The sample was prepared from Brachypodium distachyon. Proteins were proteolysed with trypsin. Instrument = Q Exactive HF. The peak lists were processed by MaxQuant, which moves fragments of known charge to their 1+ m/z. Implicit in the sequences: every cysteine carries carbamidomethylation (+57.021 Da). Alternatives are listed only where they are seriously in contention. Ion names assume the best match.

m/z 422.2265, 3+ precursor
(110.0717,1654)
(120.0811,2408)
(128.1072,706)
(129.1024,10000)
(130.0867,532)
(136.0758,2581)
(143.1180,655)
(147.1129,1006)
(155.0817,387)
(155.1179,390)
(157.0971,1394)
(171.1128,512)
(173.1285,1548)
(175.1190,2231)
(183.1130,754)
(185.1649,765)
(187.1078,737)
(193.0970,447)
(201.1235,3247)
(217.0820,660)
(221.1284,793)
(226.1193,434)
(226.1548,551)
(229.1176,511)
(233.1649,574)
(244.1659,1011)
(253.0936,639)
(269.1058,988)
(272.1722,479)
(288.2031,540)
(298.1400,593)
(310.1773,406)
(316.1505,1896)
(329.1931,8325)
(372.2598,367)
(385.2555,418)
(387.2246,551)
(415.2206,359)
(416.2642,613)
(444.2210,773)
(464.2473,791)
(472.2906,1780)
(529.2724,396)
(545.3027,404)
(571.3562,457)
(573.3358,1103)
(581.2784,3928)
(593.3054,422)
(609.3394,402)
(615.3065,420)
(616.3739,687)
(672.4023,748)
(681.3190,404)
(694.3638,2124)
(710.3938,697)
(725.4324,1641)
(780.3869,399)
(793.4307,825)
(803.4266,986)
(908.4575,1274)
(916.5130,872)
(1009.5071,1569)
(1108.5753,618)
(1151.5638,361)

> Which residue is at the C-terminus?
It is arginine (R).

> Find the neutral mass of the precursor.
Applying (m/z − 1.00728) × 3 yields 1263.658 Da.

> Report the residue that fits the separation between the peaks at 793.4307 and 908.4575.
With a residue mass of 115.0269, aspartate (D) matches the gap of 115.0268.

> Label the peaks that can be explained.
110.0717	Imm-H
129.1024	a2+
155.0817	PG internal
157.0971	b2+
173.1285	VT-CO internal
175.1190	y1+
183.1130	VT-H2O internal
201.1235	VT internal
217.0820	TD internal
253.0936	HD internal
298.1400	VTD-H2O internal
316.1505	VTD internal
329.1931	y3+
415.2206	VVTD internal
444.2210	y4+
581.2784	y5+
694.3638	y6+
793.4307	y7+
908.4575	y8+
1009.5071	y9+
1108.5753	y10+

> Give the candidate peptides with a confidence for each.
GVVTDVIHDPGR
Estimated confidence: 99%

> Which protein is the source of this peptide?
Uncharacterized protein (LOC100835896, I1IHC0), residues 43 to 54.

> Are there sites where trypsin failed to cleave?
Missed cleavages: none.